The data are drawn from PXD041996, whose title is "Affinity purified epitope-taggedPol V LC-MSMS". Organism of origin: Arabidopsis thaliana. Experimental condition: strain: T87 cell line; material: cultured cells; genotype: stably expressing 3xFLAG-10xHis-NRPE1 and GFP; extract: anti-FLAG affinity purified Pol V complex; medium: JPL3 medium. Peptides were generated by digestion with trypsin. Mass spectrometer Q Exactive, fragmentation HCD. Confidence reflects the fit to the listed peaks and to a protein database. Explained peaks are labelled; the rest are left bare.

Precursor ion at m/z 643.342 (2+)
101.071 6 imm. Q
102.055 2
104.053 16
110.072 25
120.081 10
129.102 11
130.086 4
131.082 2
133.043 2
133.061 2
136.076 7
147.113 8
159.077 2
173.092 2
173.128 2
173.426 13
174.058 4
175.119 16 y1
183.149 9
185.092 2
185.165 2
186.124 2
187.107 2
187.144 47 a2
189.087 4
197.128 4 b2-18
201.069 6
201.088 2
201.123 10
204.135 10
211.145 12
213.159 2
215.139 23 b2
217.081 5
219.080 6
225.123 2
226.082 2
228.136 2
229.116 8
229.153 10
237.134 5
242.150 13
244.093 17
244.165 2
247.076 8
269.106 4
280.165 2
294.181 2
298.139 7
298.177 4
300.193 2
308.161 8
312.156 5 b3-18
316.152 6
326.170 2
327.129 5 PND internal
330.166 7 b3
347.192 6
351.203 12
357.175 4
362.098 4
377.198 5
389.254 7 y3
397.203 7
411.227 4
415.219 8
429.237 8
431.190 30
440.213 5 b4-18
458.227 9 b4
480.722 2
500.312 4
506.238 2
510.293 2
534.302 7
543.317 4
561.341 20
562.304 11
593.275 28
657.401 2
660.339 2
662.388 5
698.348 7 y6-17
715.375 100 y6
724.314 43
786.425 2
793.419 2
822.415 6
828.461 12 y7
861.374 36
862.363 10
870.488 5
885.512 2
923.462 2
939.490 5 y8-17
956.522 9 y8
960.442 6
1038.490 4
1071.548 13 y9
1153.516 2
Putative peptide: TLDQIPNDITR
Est. probability: 0.99
PTMs: none
Molecular formula: C54H92N16O20
Share of listed intensity explained: 32%
Observed mass: 1284.669 Da
Termini: one end was not made by the enzyme
Residues whose order the peaks leave open: T1-L2, P6-D8, I9-T10